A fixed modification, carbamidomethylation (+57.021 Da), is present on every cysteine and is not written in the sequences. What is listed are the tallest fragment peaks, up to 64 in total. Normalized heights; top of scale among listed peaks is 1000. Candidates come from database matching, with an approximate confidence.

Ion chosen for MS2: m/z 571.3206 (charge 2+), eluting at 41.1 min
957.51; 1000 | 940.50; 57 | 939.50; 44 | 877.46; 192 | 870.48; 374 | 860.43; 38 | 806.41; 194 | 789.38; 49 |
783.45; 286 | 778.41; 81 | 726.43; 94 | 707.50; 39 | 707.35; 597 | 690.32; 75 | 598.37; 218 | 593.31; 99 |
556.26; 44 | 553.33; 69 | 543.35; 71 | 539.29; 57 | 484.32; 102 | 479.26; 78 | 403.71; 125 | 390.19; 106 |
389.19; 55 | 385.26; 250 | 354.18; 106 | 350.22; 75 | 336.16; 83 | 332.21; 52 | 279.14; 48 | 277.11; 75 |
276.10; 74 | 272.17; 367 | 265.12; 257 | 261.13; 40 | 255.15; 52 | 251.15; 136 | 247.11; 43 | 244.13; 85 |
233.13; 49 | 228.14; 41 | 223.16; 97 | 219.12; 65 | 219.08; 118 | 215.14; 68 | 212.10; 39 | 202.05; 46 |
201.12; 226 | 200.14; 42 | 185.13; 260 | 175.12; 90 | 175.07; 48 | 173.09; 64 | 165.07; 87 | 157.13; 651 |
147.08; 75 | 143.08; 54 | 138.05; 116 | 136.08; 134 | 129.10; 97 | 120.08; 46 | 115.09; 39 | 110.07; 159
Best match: ALSSGQNVLPR
Estimated probability: 99%
Other contenders: n/a
Modified residues: none; Molecular formula: C48H84N16O16; Precursor error: +1.3 ppm; Bond coverage: 8 of 10; Protein match: Fumarylacetoacetate hydrolase domain-containing protein 2A isoform X1 (fahd2a, A0A8M9QDP1); Protein positions: 88-98; Observed mass: 1140.627 Da; Order not shown by the fragments: A1-L2
Assignments:
957.51; 1000 y9 | 940.50; 57 n/a | 939.50; 44 y9-H2O | 877.46; 192 n/a | 870.48; 374 n/a | 860.43; 38 n/a | 806.41; 194 n/a | 789.38; 49 n/a |
783.45; 286 y7 | 778.41; 81 n/a | 726.43; 94 y6 | 707.50; 39 n/a | 707.35; 597 n/a | 690.32; 75 n/a | 598.37; 218 y5 | 593.31; 99 n/a |
556.26; 44 n/a | 553.33; 69 n/a | 543.35; 71 n/a | 539.29; 57 n/a | 484.32; 102 y4 | 479.26; 78 y9^2+ | 403.71; 125 n/a | 390.19; 106 n/a |
389.19; 55 n/a | 385.26; 250 y3 | 354.18; 106 n/a | 350.22; 75 n/a | 336.16; 83 n/a | 332.21; 52 n/a | 279.14; 48 n/a | 277.11; 75 n/a |
276.10; 74 n/a | 272.17; 367 y2 | 265.12; 257 n/a | 261.13; 40 n/a | 255.15; 52 y2-NH3 | 251.15; 136 n/a | 247.11; 43 n/a | 244.13; 85 n/a |
233.13; 49 n/a | 228.14; 41 n/a | 223.16; 97 n/a | 219.12; 65 n/a | 219.08; 118 n/a | 215.14; 68 n/a | 212.10; 39 n/a | 202.05; 46 n/a |
201.12; 226 int. LS | 200.14; 42 n/a | 185.13; 260 b2 | 175.12; 90 y1 | 175.07; 48 int. SS | 173.09; 64 n/a | 165.07; 87 n/a | 157.13; 651 a2 |
147.08; 75 int. SS-CO | 143.08; 54 n/a | 138.05; 116 n/a | 136.08; 134 n/a | 129.10; 97 n/a | 120.08; 46 n/a | 115.09; 39 n/a | 110.07; 159 n/a

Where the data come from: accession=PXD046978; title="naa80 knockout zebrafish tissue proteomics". The sample comes from Danio rerio. Conditions of this sample: material: gut; genotype: wild type. The sample was digested using trypsin. Spectra from Orbitrap Exploris 480, fragmentation method HCD.